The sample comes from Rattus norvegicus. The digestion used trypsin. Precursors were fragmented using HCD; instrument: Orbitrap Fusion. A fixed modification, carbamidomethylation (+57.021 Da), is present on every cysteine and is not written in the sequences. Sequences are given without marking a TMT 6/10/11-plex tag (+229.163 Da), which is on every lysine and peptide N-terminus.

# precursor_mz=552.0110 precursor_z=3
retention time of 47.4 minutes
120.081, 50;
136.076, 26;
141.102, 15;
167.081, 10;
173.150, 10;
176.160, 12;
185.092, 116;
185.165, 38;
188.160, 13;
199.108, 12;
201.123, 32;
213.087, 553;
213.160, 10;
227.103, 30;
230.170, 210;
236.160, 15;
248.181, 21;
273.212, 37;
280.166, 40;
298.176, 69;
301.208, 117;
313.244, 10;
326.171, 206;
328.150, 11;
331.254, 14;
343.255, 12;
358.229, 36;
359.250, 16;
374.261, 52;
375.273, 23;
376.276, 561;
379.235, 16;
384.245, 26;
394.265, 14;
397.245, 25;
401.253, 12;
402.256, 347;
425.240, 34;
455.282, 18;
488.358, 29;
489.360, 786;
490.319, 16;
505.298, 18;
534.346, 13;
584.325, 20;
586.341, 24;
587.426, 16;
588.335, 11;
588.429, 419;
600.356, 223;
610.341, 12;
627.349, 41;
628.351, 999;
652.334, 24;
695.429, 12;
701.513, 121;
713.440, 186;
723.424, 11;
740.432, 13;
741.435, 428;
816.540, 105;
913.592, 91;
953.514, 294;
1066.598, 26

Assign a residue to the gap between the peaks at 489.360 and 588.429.
The two peaks differ by 99.069; this matches valine (V), residue mass 99.068.

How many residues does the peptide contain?
Length: 11 residues.

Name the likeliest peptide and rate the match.
ATPEIPDIVLK (99%)

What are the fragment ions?
185.09 → PD-CO internal
185.17 → IV-CO internal
199.11 → TP internal
213.09 → PD internal
213.16 → IV internal
227.10 → PE internal
230.17 → cleaved tag
273.21 → a1
301.21 → b1
326.17 → IPD internal
328.15 → TPE internal
359.25 → y1-NH3
374.26 → a2
376.28 → y1
384.25 → b2-H2O
402.26 → b2
425.24 → PDIV internal
489.36 → y2
588.43 → y3
600.36 → a4
610.34 → b4-H2O
628.35 → b4
701.51 → y4
713.44 → a5
723.42 → b5-H2O
741.44 → b5
816.54 → y5
913.59 → y6
953.51 → b7
1066.60 → b8

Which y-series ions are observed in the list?
y1, y2, y3, y4, y5 and y6.